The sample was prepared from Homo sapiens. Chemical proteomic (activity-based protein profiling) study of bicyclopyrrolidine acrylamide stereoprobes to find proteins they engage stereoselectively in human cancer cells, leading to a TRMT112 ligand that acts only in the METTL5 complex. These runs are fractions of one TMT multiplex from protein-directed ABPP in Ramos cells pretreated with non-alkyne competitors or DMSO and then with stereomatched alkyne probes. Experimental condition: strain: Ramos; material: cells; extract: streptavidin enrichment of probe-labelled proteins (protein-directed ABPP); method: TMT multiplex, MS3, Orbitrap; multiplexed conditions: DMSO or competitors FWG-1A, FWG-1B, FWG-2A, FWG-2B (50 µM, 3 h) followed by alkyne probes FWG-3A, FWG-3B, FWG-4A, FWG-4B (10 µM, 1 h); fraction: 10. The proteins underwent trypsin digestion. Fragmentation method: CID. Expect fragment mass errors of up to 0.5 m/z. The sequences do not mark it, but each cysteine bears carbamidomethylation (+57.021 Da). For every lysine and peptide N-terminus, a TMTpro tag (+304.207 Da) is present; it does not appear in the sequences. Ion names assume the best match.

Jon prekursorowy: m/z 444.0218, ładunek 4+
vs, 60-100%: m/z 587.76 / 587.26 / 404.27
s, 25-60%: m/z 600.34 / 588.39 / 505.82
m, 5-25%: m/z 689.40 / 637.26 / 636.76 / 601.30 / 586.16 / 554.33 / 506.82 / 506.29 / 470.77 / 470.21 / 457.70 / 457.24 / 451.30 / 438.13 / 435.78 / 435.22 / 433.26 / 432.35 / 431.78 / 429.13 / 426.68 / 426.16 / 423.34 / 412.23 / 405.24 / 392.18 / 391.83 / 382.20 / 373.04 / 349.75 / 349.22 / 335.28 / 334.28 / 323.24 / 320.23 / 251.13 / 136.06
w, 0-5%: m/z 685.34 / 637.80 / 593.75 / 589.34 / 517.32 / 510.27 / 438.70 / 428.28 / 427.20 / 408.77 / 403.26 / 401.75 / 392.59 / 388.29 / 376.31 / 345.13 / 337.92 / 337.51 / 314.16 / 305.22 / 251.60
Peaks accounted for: 451.30 (y1 +K) | 689.40 (y3 +TH) | 470.21 (y5 2+ +HI) | 505.82 (y6 2+ +A) | 587.76 (y7 2+ +Y) | 392.18 (y7 3+) | 637.26 (y8 2+ +V) | 404.27 (b1 +V) | 600.34 (b3 +PV) | 376.31 (a1) | 136.06 (immonium Y) | 405.24 (b1 isotope) | 601.30 (b3 isotope)
Candidate peptides:
#1 VPVYAHITHK (very strong)
Calculated mass: 1772.0594 Da
Precursor error: -0.7 ppm
Intensity explained: 41%
Cleavages seen: 7 of 9
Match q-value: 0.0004
Source protein: DDB1- and CUL4-associated factor 12 (DCAF12, Q5T6F0)
Residues: 229-238
Organism: Homo sapiens
Stretches of unproven order: H6-I7, T8-H9